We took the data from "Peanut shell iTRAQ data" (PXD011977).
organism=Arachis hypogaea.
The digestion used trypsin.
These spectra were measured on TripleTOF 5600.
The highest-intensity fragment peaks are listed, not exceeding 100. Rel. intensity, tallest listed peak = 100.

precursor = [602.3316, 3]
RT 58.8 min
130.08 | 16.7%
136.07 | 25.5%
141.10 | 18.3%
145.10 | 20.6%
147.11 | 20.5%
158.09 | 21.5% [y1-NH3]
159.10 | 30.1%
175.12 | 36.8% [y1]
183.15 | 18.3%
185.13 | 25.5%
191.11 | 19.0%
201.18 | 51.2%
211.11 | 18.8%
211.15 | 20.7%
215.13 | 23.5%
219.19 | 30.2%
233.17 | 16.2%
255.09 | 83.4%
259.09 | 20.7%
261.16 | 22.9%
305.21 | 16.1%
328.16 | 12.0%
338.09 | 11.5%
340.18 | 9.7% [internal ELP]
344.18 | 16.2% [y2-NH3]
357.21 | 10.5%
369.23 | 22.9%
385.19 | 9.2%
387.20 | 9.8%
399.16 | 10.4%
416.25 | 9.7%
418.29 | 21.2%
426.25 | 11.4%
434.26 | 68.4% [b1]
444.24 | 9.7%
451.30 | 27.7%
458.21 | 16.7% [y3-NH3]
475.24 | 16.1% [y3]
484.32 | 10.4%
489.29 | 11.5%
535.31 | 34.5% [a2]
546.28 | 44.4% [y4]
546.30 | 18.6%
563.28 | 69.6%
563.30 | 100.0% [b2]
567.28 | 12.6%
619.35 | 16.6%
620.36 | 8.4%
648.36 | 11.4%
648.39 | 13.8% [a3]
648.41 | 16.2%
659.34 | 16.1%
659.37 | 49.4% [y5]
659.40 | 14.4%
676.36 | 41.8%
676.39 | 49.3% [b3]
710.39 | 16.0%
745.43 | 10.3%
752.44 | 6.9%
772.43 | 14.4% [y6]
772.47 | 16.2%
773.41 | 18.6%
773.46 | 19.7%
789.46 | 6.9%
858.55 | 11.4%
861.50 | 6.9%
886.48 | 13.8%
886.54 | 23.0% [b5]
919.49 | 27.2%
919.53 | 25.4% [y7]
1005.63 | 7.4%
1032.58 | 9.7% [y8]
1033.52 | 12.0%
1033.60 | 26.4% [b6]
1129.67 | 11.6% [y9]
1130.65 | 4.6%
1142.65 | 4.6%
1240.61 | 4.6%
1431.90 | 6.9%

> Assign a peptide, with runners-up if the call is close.
* (+304.21)-EELPLFILANWR	99%

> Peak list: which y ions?
y1, y3, y4, y5, y6, y7, y8 and y9.

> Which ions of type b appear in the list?
b1, b2, b3, b5 and b6.